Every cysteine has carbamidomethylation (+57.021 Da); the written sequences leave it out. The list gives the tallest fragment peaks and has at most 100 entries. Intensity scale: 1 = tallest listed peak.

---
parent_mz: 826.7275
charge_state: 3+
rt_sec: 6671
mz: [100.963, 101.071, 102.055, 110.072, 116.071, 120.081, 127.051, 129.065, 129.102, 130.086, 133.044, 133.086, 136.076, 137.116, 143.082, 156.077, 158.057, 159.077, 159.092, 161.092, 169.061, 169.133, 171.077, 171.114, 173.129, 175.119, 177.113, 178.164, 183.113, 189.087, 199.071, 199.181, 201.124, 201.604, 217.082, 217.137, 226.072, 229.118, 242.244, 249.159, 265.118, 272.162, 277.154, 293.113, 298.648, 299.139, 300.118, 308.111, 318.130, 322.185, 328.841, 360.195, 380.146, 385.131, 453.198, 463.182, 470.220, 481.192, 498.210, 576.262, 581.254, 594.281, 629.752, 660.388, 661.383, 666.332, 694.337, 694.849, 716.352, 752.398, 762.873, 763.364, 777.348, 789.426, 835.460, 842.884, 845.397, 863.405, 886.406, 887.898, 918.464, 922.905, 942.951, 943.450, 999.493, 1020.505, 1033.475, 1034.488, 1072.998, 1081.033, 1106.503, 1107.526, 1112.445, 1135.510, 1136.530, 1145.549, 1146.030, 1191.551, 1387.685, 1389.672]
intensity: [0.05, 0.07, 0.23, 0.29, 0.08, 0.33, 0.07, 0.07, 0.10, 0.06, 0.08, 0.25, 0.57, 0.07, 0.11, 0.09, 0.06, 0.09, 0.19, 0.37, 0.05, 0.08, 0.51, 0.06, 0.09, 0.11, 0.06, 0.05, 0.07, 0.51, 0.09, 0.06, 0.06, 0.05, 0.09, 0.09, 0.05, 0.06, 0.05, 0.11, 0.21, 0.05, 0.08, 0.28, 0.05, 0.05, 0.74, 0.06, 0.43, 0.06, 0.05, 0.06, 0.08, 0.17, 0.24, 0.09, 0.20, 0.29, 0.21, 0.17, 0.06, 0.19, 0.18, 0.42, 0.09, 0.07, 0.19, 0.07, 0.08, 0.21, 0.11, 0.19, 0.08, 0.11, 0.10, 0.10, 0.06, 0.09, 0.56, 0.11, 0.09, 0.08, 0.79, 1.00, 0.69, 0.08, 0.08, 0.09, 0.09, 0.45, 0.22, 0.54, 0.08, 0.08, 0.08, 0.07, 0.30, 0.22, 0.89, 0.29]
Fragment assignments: [(175.119, "y1"), (322.185, "y2"), (660.388, "y5"), (789.426, "y6"), (918.464, "y7"), (1033.475, "y8"), (1191.551, "y10"), (1387.685, "y12"), (694.337, "y12^2+"), (762.873, "y13^2+"), (842.884, "y14^2+"), (886.406, "y15^2+"), (942.951, "y16^2+"), (999.493, "y17^2+"), (1081.033, "y18^2+"), (1145.549, "y19^2+"), (189.087, "b2"), (318.130, "b3"), (481.192, "b4"), (594.281, "b5"), (1136.530, "y19-18^2+"), (171.077, "b2-18"), (300.118, "b3-18"), (463.182, "b4-18"), (576.262, "b5-18"), (161.092, "a2"), (453.198, "a4"), (159.077, "int GT"), (173.129, "int IS-28"), (183.113, "int IS-18"), (199.071, "int SE-18"), (201.124, "int IS"), (217.082, "int SE"), (249.159, "int YI-28"), (265.118, "int EY-28"), (277.154, "int YI"), (293.113, "int EY"), (380.146, "int SEY"), (385.131, "int SCH"), (498.210, "int ISCH"), (101.071, "imm(Q)"), (102.055, "imm(E)"), (110.072, "imm(H)"), (120.081, "imm(F)"), (133.044, "imm(C(cam))"), (136.076, "imm(Y)"), (943.450, "y16^2+ M+1")]
Suggested sequence: TSEYIISCHPVGTDEEPLQFR
ID confidence: 0.99
PTMs: only the fixed ones
Elemental formula: C108H164N28O37S
Monoisotopic mass: 2477.1533 Da
Precursor mass error: +3.0 ppm
Share of listed intensity explained: 69%
Bonds covered: 15 of 20
Measured neutral mass: 2477.161 Da
Order not fixed by the main ion series: T1-S2, P10-V11, G12-T13, P17-Q19

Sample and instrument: In terms of species, the sample is from Homo sapiens. Recorded for this sample: material: formalin-fixed paraffin-embedded tumor tissue; clinical group: diffuse large B-cell lymphoma; mixed: patient tumor and super-SILAC cell line standard; extract: tryptic peptides, strong anion exchange fractionation. Fragmentation used: HCD.